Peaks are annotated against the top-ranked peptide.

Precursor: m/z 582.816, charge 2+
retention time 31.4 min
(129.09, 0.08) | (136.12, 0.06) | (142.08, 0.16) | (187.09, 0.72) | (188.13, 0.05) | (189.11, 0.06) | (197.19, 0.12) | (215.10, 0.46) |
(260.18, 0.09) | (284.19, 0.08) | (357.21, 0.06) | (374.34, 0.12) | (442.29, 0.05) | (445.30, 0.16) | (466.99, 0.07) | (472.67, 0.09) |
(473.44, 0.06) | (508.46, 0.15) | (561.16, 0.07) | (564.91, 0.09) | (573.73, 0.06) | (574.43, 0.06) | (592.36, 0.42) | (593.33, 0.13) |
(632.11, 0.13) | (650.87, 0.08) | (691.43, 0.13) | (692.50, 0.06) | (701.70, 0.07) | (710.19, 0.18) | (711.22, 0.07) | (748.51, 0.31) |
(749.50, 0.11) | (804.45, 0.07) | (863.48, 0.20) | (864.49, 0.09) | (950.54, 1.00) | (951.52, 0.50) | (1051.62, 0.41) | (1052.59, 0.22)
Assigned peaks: {"y1-H2O": 129.09, "a2": 187.09, "b2-H2O": 197.19, "b2": 215.10, "y2": 260.18, "b3-H2O": 284.19, "y3-NH3": 357.21, "y3": 374.34, "y4": 445.30, "y9-H2O^2+": 466.99, "precursor-H2O^2+": 573.73, "y5": 592.36, "y5 isotope": 593.33, "y6": 691.43, "y6 isotope": 692.50, "y7": 748.51, "y7 isotope": 749.50, "y8": 863.48, "y8 isotope": 864.49, "y9": 950.54, "y9 isotope": 951.52, "y10": 1051.62, "y10 isotope": 1052.59}
Leading candidate: ITSDGVFANIK [0.99]
Formula: C52H85N13O17
Monoisotopic mass: 1163.6186 Da
Explained intensity: 79%
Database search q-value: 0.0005
Observed mass: 1163.617 Da

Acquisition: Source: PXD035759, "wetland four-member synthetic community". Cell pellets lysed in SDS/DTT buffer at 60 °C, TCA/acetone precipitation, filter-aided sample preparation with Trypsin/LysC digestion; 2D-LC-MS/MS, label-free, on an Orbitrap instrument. Conditions of this sample: organism: Ruminiclostridium cellulolyticum + Desulfovibrio vulgaris + Methanospirillum hungatei + Methanosaeta concilii; strain: H10 + Hildenborough + JF-1 + GP6; material: cells (quad-culture cell pellet); medium: modified VM medium with 10 g/L cellulose. Peptides were generated by digestion with trypsin. Instrument: LTQ Orbitrap Elite; fragmentation: HCD. Low-resolution MS/MS; allow 0.5 m/z on fragment masses.